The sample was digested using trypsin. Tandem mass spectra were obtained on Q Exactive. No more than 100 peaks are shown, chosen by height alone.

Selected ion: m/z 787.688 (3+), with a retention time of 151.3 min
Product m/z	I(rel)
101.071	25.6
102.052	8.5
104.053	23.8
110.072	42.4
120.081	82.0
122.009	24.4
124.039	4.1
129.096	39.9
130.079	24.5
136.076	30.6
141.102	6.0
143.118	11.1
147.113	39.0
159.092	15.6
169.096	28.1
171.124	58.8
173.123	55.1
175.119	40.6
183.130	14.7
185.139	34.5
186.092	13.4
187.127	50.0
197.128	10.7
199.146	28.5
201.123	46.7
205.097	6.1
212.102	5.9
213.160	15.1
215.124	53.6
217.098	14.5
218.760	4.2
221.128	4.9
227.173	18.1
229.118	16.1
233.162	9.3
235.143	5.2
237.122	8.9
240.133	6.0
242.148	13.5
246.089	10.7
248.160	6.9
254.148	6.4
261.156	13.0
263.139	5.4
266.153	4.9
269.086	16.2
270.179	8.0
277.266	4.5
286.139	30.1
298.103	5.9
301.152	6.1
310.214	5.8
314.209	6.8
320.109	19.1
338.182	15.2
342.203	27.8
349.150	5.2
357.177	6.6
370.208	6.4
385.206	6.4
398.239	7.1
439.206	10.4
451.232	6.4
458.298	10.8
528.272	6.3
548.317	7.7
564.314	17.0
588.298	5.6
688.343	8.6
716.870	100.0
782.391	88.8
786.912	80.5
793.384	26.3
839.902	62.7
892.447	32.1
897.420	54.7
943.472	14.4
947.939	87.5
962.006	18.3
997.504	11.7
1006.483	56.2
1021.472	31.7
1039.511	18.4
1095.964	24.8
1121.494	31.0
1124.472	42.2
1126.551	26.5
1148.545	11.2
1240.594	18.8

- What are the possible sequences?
  1. LGC(+45.99)FTDDMPWSGTAERPIYR [0.99]

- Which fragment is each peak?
  104.05 Imm-M | 120.08 Imm-F | 136.08 Imm-Y | 143.12 a2 | 159.09 Imm-W | 175.12 y1 | 266.15 y4-17^2+ | 320.11 b3 | 338.18 y2 | 548.32 y4 | 716.87 y12^2+ | 782.39 y13^2+ | 839.90 y14^2+ | 897.42 y15^2+ | 947.94 y16^2+ | 1021.47 y17^2+ | 1095.96 y18^2+ | 1124.47 y19^2+

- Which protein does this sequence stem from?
  Triacylglycerol lipase (PNLIPRP1, A0A8V0ZJ81), residues 25 to 44.